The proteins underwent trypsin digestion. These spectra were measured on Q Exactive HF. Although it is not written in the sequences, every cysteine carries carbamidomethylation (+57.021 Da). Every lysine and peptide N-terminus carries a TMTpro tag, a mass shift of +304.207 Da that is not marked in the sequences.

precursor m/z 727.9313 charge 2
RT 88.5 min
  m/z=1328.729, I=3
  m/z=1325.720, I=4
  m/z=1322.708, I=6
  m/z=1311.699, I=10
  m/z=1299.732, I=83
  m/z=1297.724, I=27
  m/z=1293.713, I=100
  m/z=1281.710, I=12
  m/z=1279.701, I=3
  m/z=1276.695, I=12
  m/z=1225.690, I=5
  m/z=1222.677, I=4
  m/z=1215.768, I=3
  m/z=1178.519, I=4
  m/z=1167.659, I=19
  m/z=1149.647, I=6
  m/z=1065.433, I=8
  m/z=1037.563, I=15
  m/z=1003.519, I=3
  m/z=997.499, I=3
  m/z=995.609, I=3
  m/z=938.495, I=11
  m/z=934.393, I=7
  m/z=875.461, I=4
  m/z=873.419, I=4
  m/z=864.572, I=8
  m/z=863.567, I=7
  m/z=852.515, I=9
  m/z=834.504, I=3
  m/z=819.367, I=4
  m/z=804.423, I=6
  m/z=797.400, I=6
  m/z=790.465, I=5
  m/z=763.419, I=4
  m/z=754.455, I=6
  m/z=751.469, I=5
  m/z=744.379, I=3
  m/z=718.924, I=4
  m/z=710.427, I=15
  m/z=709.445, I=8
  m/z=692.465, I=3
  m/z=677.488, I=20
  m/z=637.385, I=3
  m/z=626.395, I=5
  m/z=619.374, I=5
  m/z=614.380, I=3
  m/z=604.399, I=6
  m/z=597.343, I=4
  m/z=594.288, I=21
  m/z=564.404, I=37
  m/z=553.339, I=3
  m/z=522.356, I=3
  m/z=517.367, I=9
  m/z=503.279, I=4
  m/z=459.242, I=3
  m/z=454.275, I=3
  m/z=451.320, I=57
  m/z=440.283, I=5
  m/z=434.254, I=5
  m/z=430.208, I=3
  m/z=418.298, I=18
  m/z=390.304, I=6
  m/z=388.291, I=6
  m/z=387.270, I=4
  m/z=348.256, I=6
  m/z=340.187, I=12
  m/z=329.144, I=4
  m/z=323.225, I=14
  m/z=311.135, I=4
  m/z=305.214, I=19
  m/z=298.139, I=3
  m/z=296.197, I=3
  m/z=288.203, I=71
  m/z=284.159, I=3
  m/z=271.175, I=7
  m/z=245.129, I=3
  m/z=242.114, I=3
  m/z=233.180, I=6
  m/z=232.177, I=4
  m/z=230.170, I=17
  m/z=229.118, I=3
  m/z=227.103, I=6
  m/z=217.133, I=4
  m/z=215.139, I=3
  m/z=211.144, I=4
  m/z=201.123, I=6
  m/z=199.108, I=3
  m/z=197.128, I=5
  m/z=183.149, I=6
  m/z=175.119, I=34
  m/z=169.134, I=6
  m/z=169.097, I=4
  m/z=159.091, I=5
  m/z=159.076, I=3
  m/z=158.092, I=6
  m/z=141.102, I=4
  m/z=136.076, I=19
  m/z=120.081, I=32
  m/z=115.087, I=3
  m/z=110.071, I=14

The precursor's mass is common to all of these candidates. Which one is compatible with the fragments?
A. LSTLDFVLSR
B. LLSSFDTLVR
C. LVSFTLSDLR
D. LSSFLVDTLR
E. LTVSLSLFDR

Candidate C.

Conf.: confident, 99%
Ions assigned: 120.081 = Imm-F, 158.092 = y1-NH3, 175.119 = y1, 271.175 = y2-NH3, 288.203 = y2, 305.214 = intact tag, 390.304 = a1, 418.298 = b1, 517.367 = b2, 604.399 = b3, 718.924 = prec-H2O^2, 751.469 = b4, 834.504 = b5-H2O, 852.515 = b5, 938.495 = y8, 1037.563 = y9, 1149.647 = b8-H2O, 1167.659 = b8